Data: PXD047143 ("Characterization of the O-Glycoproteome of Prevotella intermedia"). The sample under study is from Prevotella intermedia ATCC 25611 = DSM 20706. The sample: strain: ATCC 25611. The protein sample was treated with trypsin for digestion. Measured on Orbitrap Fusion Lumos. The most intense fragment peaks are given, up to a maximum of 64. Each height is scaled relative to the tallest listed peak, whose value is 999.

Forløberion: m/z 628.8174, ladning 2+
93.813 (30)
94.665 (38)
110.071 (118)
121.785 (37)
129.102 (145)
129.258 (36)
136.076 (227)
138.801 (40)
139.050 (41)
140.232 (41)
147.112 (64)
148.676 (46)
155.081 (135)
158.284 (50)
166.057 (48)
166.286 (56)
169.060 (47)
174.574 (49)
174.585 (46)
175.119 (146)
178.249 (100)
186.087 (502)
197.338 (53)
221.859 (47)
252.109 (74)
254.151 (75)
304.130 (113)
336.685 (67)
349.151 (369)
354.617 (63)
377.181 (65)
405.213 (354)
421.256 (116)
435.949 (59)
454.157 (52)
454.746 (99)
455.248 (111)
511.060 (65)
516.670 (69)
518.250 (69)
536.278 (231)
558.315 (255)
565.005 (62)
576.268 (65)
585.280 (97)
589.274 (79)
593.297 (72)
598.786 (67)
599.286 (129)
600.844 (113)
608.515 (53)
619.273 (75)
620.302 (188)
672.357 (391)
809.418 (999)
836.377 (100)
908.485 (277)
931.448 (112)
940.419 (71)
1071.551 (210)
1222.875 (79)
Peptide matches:
* ANYVHNHVFR, very strong, 99%
Mods: none
Molecular formula: C57H81N19O14
Theoretical neutral mass: 1255.6210 Da
Precursor error: -0.6 ppm
Intensity explained: 67%
Precursor neutral mass: 1255.620 Da
Specificity: one end was not made by the enzyme
Stretches of unproven order: V8-F9
Labelled peaks: y1 (175.12), y3 (421.26), y4 (558.32), y5 (672.36), y5^2 (336.69), y6 (809.42), y6^2 (405.21), y7 (908.49), y7^2 (454.75), y8 (1071.55), y8^2 (536.28), y9^2 (593.30), b2 (186.09), b3 (349.15), b5 (585.28), b7 (836.38), b2-NH3 (169.06), prec-NH3^2 (620.30), HN internal (252.11), NYV internal (377.18), immonium H (110.07), immonium Y (136.08), y7^2 iso1 (455.25)